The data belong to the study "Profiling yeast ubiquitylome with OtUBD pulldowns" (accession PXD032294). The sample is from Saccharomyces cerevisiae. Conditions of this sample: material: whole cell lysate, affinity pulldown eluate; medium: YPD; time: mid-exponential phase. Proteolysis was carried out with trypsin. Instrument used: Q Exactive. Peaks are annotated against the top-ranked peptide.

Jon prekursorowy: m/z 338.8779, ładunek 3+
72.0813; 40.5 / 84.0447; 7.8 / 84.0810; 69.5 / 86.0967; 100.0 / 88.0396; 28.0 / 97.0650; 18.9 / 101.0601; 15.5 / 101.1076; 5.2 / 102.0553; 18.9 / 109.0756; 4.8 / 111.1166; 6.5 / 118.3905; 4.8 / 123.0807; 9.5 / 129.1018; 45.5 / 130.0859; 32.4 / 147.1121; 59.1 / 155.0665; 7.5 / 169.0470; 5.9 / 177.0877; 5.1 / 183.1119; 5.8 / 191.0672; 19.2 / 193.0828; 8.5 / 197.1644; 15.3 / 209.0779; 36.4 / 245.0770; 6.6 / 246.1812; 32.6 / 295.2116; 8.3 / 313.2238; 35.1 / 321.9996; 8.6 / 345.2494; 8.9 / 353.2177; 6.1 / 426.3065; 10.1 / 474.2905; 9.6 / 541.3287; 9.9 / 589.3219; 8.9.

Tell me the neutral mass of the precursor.
Result 1013.612 Da; calc: (m/z − 1.00728) × 3.

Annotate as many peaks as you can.
immonium V 72.08, immonium E-H2O 84.04, immonium K-NH3 84.08, immonium L/I 86.10, immonium D 88.04, a1 101.11, immonium E 102.06, y1-H2O 129.10, y1-NH3 130.09, y1 147.11, b2-NH3 183.11, int DE 245.08, y2 246.18, b3-H2O 295.21, b3 313.22, y3 345.25, b4 426.31, y4 474.29, b5 541.33, y5 589.32

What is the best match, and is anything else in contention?
KALLDEVVK
Posterior probability: 0.99

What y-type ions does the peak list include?
y1, y2, y3, y4 and y5.